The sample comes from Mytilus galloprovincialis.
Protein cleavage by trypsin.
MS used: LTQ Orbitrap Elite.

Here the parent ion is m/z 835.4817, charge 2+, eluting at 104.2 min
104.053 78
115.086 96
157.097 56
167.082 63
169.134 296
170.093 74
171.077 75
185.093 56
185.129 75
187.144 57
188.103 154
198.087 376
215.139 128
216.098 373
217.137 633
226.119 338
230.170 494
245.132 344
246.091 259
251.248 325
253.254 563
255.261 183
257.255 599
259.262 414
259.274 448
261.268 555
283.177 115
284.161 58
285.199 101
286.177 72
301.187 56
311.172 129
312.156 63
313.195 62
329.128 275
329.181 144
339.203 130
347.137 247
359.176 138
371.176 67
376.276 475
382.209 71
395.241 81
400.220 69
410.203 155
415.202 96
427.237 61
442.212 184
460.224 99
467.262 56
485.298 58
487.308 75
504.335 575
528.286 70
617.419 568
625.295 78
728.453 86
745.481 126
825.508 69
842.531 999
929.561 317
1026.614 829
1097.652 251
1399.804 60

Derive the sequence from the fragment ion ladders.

Precursor m/z 835.4817, charge 2+, neutral mass 1668.949 Da.

y ions in order from the C-terminus, measured from water plus a proton (19.018):
y1 376.276: +357.258 = K(+229.16)
y2 504.335: +128.059 = Q
y3 617.419: +113.084 = L/I
y4 745.481: +128.062 = Q
y5 842.531: +97.050 = P
y6 929.561: +87.030 = S
y7 1026.614: +97.053 = P
y8 1097.652: +71.038 = A
From the last y ion to the whole peptide (MH+): 572.30 = a gap (residues unknown)

b ladder, starting at 1.007 for a proton, read from the N-terminus:
b2 245.132: +244.125 = possibly F + P, or L/I + M
b3 359.176: +114.044 = N
b4 460.224: +101.048 = T

Given the precursor mass, the b ion at 460.224 and the y ion at 1097.652 break bonds that are 113.09 apart: L/I

These singly charged ions give only part of the sequence: (244.125 Da)NTLAPSPQLQK[TMT6plex]. Any L could be I.

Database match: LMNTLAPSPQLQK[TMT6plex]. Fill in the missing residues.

- LM: calculated 244.125, observed 244.125
Peptide mass: 1668.944 Da (calculated).

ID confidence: 99%
Ions assigned: y_1 at 376.28 | y_2 at 504.34 | y_3 at 617.42 | y_4 at 745.48 | y_5 at 842.53 | y_6 at 929.56 | y_7 at 1026.61 | y_8 at 1097.65 | b_2 at 245.13 | b_3 at 359.18 | b_4 at 460.22 | y_2-NH3 at 487.31 | y_4-NH3 at 728.45 | y_5-NH3 at 825.51 | b_4-H2O at 442.21 | a_2 at 217.14 | int(PS-CO) at 157.10 | int(PS-H2O) at 167.08 | int(PS) at 185.09 | int(LA) at 185.13 | int(TL-CO) at 187.14 | int(NT-CO) at 188.10 | int(NT-H2O) at 198.09 | int(TL) at 215.14 | int(NT) at 216.10 | int(PQ) at 226.12 | int(MN) at 246.09 | int(TLA) at 286.18 | int(NTL-H2O) at 311.17 | int(MNT-H2O) at 329.13 | int(NTL) at 329.18 | int(PQL) at 339.20 | int(MNT) at 347.14 | int(NTLA) at 400.22 | int(PSPQ) at 410.20 | int(PQLQ) at 467.26 | M immonium at 104.05 | tag ion at 230.17